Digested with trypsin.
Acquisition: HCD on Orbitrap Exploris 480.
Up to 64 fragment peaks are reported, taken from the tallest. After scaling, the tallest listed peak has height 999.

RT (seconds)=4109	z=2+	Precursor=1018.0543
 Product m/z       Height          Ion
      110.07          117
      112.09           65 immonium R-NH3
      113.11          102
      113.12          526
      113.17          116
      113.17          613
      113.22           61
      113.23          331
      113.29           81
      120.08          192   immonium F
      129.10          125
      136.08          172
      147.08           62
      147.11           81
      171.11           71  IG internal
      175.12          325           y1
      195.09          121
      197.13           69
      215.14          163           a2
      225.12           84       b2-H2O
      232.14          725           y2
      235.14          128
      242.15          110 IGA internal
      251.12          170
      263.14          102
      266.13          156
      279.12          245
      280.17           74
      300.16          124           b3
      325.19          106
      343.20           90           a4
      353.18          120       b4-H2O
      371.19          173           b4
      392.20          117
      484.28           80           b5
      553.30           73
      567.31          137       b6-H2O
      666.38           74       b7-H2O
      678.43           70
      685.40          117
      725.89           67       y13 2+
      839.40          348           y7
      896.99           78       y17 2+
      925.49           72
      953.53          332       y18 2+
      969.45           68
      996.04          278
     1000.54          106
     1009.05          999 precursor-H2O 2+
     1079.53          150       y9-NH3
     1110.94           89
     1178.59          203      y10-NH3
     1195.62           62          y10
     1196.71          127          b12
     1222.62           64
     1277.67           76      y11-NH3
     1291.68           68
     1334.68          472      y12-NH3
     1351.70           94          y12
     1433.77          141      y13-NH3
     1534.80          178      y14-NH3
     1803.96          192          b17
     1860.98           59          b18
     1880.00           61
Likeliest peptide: EIGALTVGVVTRPFSFEGR
Chance of being right: 0.50
Runners-up: ELGALTVGVVTRPFSFEGR - 0.50
Neutral mass: 2034.094 Da